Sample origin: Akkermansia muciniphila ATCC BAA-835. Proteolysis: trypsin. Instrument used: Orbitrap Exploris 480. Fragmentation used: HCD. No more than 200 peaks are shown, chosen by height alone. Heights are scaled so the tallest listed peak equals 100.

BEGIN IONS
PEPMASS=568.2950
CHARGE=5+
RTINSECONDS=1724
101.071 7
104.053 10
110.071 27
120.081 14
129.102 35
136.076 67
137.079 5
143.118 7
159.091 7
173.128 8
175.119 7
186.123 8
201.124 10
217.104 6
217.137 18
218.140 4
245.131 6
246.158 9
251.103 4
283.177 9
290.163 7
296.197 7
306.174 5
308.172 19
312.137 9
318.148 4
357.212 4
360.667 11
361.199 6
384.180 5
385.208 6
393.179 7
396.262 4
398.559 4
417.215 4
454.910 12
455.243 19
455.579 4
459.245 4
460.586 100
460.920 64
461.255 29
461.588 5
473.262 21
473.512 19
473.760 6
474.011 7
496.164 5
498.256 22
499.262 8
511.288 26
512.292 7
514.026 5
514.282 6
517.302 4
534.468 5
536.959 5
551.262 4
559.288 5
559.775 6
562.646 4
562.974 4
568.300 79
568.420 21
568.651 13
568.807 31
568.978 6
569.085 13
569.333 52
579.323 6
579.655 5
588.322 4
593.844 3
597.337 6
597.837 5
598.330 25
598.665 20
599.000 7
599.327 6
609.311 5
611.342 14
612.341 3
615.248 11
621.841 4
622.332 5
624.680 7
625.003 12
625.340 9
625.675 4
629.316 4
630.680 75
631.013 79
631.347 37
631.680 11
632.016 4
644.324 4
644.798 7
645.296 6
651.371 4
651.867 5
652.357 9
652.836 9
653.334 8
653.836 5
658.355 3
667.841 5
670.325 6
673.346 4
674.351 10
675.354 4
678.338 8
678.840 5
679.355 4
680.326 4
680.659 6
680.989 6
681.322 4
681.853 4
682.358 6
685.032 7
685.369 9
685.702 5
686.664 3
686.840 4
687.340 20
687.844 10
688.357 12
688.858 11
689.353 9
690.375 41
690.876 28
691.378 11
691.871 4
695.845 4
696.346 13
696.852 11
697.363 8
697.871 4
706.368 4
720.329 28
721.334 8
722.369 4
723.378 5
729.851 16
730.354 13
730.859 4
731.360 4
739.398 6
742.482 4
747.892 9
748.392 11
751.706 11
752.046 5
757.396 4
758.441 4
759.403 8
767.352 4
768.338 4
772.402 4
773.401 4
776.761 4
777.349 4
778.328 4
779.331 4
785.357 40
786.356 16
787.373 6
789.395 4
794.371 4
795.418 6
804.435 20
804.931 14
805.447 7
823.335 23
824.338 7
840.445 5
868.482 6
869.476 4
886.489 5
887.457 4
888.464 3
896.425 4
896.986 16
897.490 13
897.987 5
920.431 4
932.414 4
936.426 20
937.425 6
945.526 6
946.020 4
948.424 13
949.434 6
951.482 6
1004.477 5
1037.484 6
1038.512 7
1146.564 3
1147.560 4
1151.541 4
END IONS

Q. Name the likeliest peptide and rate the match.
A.
1) GLHFNTDYPGKLDHRFVTQLHRW (prob. 99%)

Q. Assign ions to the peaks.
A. [(361.199, "y2"), (498.256, "y3"), (611.342, "y4"), (306.174, "y4 2+"), (739.398, "y5"), (840.445, "y6"), (621.841, "y9 2+"), (690.375, "y10 2+"), (460.586, "y10 3+"), (747.892, "y11 2+"), (804.435, "y12 2+"), (868.482, "y13 2+"), (579.323, "y13 3+"), (896.986, "y14 2+"), (598.330, "y14 3+"), (945.526, "y15 2+"), (630.680, "y15 3+"), (685.032, "y16 3+"), (723.378, "y17 3+"), (308.172, "b3"), (455.243, "b4"), (670.325, "b6"), (785.357, "b7"), (393.179, "b7 2+"), (948.424, "b8"), (729.851, "b13 2+"), (722.369, "y5-NH3"), (681.853, "y10-NH3 2+"), (795.418, "y12-H2O 2+"), (290.163, "b3-H2O"), (551.262, "b5-H2O"), (767.352, "b7-H2O"), (768.338, "b7-NH3"), (384.180, "b7-H2O 2+"), (143.118, "a2"), (920.431, "a8"), (173.128, "int VT-CO"), (186.123, "int GK"), (201.124, "int VT"), (283.177, "int PGK"), (357.212, "int KLD"), (396.262, "int PGKL"), (511.288, "int PGKLD"), (101.071, "Q immonium"), (110.071, "H immonium"), (120.081, "F immonium"), (136.076, "Y immonium"), (159.091, "W immonium"), (137.079, "Y immonium 13C"), (460.920, "y10 3+ 13C"), (461.255, "y10 3+ 13C2"), (461.588, "y10 3+ 13C3"), (499.262, "y3 13C"), (512.292, "int PGKLD 13C"), (579.655, "y13 3+ 13C"), (598.665, "y14 3+ 13C"), (599.000, "y14 3+ 13C2"), (612.341, "y4 13C"), (631.013, "y15 3+ 13C"), (631.347, "y15 3+ 13C2"), (631.680, "y15 3+ 13C3"), (682.358, "y10-NH3 2+ 13C"), (685.369, "y16 3+ 13C"), (685.702, "y16 3+ 13C2"), (690.876, "y10 2+ 13C"), (691.378, "y10 2+ 13C2"), (730.354, "b13 2+ 13C"), (730.859, "b13 2+ 13C2"), (731.360, "b13 2+ 13C3"), (748.392, "y11 2+ 13C"), (786.356, "b7 13C"), (804.931, "y12 2+ 13C"), (897.490, "y14 2+ 13C"), (897.987, "y14 2+ 13C2"), (946.020, "y15 2+ 13C"), (949.434, "b8 13C")]

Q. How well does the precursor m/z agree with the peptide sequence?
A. From the calculated m/z, 568.2935, an error of +2.7 ppm follows.

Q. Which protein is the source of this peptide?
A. L-aspartate oxidase (Amuc_1079, B2UR20), residues 512 to 534.

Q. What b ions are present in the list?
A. b3, b4, b6, b7, b8 and b13.